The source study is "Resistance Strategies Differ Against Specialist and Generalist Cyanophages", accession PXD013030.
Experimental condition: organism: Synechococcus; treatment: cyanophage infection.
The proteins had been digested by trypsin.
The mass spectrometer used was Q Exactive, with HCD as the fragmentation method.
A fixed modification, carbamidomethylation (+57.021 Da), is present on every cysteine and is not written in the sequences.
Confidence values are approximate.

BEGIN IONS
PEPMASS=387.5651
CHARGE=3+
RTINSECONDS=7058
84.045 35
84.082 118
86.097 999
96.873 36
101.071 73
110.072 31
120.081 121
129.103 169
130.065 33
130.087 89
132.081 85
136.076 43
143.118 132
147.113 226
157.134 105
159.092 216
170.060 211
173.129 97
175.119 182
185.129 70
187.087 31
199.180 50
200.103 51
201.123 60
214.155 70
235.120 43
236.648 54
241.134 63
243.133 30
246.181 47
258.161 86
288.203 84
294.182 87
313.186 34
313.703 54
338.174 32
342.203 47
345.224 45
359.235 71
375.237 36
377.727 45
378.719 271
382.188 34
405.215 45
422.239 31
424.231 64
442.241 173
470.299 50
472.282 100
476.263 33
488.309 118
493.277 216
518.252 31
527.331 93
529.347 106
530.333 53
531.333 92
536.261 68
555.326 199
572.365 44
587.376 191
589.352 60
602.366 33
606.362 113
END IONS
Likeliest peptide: RPTSLLAQFK - 99%
PTMs: none; Calculated mass: 1159.6713 Da; Precursor mass error: +1.8 ppm; Bonds covered: 6 of 9
Annotation: 84.045 imm. Q-17; 84.082 imm. K-17; 86.097 imm. L/I; 101.071 imm. Q; 120.081 imm. F; 129.103 y1-18; 130.087 y1-17; 147.113 y1; 294.182 y2; 313.186 LAQ internal; 405.215 y3-17; 422.239 y3; 424.231 b4-18; 442.241 b4; 493.277 y4; 527.331 a5; 555.326 b5; 606.362 y5